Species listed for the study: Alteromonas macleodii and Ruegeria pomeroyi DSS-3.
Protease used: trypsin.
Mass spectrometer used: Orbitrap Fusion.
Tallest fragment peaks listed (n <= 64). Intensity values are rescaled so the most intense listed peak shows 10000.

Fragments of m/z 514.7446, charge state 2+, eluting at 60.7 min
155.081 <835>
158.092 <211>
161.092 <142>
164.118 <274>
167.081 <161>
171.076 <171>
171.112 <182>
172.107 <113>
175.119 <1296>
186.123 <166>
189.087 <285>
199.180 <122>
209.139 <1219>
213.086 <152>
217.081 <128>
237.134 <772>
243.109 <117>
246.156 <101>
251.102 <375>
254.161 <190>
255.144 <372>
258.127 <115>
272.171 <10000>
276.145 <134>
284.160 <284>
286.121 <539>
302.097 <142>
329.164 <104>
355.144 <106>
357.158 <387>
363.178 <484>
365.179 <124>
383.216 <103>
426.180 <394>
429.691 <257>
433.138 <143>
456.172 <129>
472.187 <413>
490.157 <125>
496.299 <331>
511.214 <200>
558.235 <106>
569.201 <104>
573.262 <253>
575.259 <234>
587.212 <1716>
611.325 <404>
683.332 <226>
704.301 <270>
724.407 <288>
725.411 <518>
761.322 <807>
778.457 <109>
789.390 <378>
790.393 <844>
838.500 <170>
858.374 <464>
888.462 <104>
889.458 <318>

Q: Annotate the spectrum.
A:
- y1, 175.119
- y2, 272.171
- y5, 573.262
- y6, 704.301
- y7, 761.322
- y8, 858.374
- y8²⁺, 429.691
- b2, 171.112
- y1-NH3, 158.092
- y2-H2O, 254.161
- y2-NH3, 255.144
- int(PG), 155.081
- int(DP), 213.086
- int(PGM), 286.121
- int(ADD), 302.097
- int(PGMA), 357.158
- int(MADD), 433.138
- int(PGMAD), 472.187
- int(PGMADD), 587.212

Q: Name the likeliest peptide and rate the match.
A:
1. GIPGMADDPR (prob. 0.99)
Probably co-isolated: STIIDIHAR (2+, m/z 513.29): b2 189.087, y2 246.156, y3 383.216, y4 496.299, y5 611.325, y6 724.407